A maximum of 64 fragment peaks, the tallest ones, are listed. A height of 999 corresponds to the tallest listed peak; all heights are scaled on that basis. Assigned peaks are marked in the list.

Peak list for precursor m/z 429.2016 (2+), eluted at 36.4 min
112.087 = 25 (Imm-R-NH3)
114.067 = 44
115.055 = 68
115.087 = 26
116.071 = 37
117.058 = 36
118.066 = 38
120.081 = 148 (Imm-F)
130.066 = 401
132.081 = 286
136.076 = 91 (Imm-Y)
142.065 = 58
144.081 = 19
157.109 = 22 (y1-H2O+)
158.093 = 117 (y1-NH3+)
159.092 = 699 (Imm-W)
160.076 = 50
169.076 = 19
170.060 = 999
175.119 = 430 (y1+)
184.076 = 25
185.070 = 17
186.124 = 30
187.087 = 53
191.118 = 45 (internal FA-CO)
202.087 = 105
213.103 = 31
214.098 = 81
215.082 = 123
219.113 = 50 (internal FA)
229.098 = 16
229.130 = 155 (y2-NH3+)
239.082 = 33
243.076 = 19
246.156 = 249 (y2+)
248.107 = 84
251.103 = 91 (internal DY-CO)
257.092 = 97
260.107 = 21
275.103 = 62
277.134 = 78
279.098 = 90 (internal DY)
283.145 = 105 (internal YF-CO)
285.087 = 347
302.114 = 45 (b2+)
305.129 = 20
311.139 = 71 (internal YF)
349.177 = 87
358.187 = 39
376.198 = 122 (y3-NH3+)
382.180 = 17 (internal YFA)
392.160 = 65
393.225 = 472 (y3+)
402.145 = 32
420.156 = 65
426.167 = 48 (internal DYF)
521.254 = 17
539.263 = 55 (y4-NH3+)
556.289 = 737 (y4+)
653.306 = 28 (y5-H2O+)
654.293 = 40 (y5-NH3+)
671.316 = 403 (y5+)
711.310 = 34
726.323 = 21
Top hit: WDYFAR
Reliability: almost certain
Other candidates: none
PTMs: none; Monoisotopic mass: 856.3868 Da; Error: +2.2 ppm; Bond coverage: 5 of 5; Taxon: Homo sapiens; Precursor neutral mass: 856.389 Da; Order not shown by the fragments: none

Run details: This sample is of Homo sapiens origin. Protease for the digest: trypsin. Dissociation method: HCD.